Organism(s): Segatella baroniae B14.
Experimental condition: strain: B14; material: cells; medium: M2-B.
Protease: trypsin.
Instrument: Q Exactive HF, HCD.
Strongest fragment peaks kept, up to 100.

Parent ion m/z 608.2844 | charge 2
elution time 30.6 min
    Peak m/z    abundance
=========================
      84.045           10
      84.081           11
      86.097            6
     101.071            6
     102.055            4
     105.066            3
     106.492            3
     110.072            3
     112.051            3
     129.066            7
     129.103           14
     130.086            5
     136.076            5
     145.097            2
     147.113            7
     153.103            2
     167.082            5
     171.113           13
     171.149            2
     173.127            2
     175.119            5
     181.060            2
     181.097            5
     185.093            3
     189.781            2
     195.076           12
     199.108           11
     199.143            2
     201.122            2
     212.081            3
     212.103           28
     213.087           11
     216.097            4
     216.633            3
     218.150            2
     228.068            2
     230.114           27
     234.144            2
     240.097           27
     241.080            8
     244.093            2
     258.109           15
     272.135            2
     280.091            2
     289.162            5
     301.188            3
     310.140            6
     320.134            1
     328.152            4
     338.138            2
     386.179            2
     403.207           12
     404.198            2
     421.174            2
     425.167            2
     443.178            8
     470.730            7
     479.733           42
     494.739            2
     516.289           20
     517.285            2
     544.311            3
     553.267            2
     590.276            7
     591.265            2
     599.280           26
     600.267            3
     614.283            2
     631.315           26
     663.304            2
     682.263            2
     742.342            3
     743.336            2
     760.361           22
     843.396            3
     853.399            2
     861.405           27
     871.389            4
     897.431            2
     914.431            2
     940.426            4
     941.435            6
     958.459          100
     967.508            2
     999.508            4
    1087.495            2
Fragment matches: 84.045 is E-H2O immonium, 86.097 is L/I immonium, 101.071 is a1, 102.055 is E immonium, 171.113 is int. PT-CO, 175.119 is y1, 181.097 is int. PT-H2O, 199.108 is int. PT, 230.114 is a2, 240.097 is b2-H2O, 241.080 is b2-NH3, 258.109 is b2, 272.135 is y2-NH3, 289.162 is y2, 310.140 is int. EPT-H2O, 328.152 is int. EPT, 338.138 is b3-NH3, 386.179 is y3-NH3, 403.207 is y3, 443.178 is int. PTED, 470.730 is y8-H2O++, 479.733 is y8++, 516.289 is y4, 599.280 is precursor-H2O++, 614.283 is y5-NH3, 631.315 is y5, 682.263 is b6-H2O, 742.342 is y6-H2O, 743.336 is y6-NH3, 760.361 is y6, 843.396 is y7-H2O, 861.405 is y7, 941.435 is y8-NH3, 958.459 is y8, 1087.495 is y9
Peptide call: QEPTEDINNR
Confidence in the match: 99%
Modifications: none
Molecular formula: C48H78N16O21
Calculated monoisotopic mass: 1214.5527 Da
Bond coverage: 9 of 9
Source protein: Uncharacterized protein (PBR_2486, D8DZC6)